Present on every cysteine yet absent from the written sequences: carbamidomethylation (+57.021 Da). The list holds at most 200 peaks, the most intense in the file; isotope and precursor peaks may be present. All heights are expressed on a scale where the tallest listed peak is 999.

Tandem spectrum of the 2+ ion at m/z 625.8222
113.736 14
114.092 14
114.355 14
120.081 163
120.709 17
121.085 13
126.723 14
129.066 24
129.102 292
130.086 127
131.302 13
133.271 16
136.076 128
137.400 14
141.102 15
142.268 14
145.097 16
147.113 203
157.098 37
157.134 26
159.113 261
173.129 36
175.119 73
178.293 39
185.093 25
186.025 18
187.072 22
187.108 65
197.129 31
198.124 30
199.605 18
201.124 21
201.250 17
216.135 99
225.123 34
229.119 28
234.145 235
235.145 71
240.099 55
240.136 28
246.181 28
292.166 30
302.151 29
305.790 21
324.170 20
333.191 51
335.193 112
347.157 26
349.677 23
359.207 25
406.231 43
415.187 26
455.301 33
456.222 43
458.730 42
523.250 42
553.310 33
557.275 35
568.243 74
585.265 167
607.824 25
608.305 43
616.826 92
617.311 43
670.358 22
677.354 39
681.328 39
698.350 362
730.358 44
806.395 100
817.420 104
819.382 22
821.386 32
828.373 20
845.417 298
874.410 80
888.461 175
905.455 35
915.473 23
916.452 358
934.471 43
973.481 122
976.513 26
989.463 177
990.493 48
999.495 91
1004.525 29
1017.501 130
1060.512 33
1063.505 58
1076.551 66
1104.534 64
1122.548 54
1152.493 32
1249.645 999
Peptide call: (+26.02)-ASRDEIFATSK, probability 0.85
Modifications: an acetaldehyde adduct on the N-terminus | Calculated mass: 1249.6303 Da | Precursor mass error: -0.3 ppm | Backbone bonds with an ion: 8 of 10 | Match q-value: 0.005 | From protein: Myosin-11 (Myh11, O08638) | Protein positions: 1666-1676 | Protein's organism: Mus musculus
Peak assignments: b6 at 698.350, b8 at 916.452, b7 at 845.417, y1-H2O at 129.102, y2 at 234.145, y1 at 147.113, a8 at 888.461, b5 at 585.265, immonium F at 120.081, b9 at 1017.501, y1-NH3 at 130.086, y3 at 335.193, a7 at 817.420, y2-H2O at 216.135, parent-H2O++ at 616.826, b9-H2O at 999.495, b5-NH3 at 568.243, b10 at 1104.534, b4 at 456.222, y4 at 406.231, parent-NH3++ at 617.311, b8++ at 458.730, b6-NH3 at 681.328, a2 at 157.098, b2 at 185.093, b6++ at 349.677, a6 at 670.358, b3-NH3 at 324.170, immonium F 13C at 121.085

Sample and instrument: Species in the dataset: Homo sapiens and Mus musculus. Conditions of this sample: material: testis lysate; treatment: anti-WSB2 pull-down. Digest: trypsin. The mass spectrometer was Orbitrap Fusion Lumos. Note that fragments of known charge are reported as if singly charged.